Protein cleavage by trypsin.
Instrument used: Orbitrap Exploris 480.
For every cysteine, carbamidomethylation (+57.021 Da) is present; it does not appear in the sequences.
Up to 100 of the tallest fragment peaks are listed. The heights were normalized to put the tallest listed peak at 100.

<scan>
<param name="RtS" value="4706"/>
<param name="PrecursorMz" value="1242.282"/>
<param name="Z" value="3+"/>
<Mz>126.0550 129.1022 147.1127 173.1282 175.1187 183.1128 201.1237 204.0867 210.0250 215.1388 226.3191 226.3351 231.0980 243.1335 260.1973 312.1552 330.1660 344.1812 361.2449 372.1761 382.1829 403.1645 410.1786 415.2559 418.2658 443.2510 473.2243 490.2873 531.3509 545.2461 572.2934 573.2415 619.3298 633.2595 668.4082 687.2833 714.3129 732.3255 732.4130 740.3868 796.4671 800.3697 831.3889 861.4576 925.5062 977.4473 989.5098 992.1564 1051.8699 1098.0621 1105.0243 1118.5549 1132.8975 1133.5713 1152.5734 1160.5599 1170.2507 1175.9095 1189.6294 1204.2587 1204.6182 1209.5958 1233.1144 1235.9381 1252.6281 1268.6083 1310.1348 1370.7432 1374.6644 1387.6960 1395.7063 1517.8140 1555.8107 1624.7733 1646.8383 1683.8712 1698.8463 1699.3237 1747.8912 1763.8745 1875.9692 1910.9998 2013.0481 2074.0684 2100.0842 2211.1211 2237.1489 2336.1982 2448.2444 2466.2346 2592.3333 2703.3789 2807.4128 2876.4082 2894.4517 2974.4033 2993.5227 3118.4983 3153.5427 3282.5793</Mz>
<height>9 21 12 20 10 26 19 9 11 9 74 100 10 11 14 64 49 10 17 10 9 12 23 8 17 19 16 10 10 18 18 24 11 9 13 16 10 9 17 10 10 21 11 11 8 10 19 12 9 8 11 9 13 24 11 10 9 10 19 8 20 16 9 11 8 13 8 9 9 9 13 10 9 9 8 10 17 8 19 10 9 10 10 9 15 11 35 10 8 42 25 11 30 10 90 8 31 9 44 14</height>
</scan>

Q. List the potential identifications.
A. VTELECVSSQANAVHSHKTELSQTVQELEETLK [very high, 99%]

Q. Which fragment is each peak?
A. 129.1022 is y1-H2O | 147.1127 is y1 | 173.1282 is a2 | 183.1128 is b2-H2O | 201.1237 is b2 | 215.1388 is internal TL | 231.0980 is internal TE | 243.1335 is internal EL | 260.1973 is y2 | 312.1552 is b3-H2O | 330.1660 is b3 | 344.1812 is internal TEL | 361.2449 is y3 | 372.1761 is internal ELE | 403.1645 is internal LEC | 415.2559 is a4 | 443.2510 is b4 | 473.2243 is internal TELE | 490.2873 is y4 | 572.2934 is b5 | 619.3298 is y5 | 714.3129 is b6-H2O | 732.3255 is b6 | 732.4130 is y6 | 831.3889 is b7 | 861.4576 is y7 | 989.5098 is y8 | 1189.6294 is y10 | 1252.6281 is y22-NH3^2 | 1268.6083 is b23^2 | 1310.1348 is b24-H2O^2 | 1387.6960 is y12-NH3 | 1395.7063 is y25-NH3^2 | 1517.8140 is y13 | 1646.8383 is y14 | 1747.8912 is y15 | 2013.0481 is y17 | 2100.0842 is y18 | 2237.1489 is y19 | 2336.1982 is y20 | 2592.3333 is y23 | 2703.3789 is y24-NH3 | 2807.4128 is y25 | 2894.4517 is y26 | 2993.5227 is y27 | 3153.5427 is y28 | 3282.5793 is y29

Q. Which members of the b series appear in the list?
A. b2, b3, b4, b5, b6, b7 and b23.

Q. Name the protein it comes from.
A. Homer protein homolog 1 (Homer1, Q9Z214), residues 241 to 273.

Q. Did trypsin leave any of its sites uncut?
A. Cleavage was missed after K18, for a total of 1.